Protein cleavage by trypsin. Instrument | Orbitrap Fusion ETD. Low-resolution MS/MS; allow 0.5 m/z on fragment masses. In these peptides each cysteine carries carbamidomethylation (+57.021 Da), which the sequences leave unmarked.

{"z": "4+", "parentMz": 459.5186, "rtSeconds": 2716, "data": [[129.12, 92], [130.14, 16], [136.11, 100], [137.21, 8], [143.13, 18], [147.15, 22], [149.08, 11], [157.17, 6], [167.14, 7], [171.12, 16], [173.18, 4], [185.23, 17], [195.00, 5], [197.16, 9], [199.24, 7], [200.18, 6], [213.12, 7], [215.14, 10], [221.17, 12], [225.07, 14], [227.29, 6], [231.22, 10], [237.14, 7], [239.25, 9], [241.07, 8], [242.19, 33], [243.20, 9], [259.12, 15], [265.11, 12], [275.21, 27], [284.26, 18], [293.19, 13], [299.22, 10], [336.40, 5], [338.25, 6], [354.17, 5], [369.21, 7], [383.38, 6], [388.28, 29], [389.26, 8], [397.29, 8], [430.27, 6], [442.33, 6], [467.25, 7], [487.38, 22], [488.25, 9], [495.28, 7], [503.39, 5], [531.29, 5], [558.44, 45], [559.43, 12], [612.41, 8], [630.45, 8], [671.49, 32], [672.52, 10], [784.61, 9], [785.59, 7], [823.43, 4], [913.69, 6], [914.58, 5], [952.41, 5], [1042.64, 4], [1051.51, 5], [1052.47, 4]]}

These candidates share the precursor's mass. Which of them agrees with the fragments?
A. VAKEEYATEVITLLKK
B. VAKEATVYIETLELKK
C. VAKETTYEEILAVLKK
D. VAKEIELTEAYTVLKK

C.

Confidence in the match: 0.99
Peak assignments: [(129.12, "y(1)-H2O+"), (136.11, "imm(Y)"), (143.13, "a(2)+"), (147.15, "y(1)+"), (171.12, "b(2)+"), (265.11, "b(5)++"), (275.21, "y(2)+"), (299.22, "b(3)+"), (336.40, "y(6)++"), (388.28, "y(3)+"), (389.26, "y(3)+ iso1"), (397.29, "b(7)++"), (487.38, "y(4)+"), (488.25, "y(4)+ iso1"), (558.44, "y(5)+"), (559.43, "y(5)+ iso1"), (612.41, "b(6)-H2O+"), (630.45, "b(6)+ or b(11)-H2O++"), (671.49, "y(6)+"), (672.52, "y(6)+ iso1"), (784.61, "y(7)+"), (913.69, "y(8)+"), (1042.64, "y(9)+"), (1051.51, "b(9)+"), (1052.47, "b(9)+ iso1")]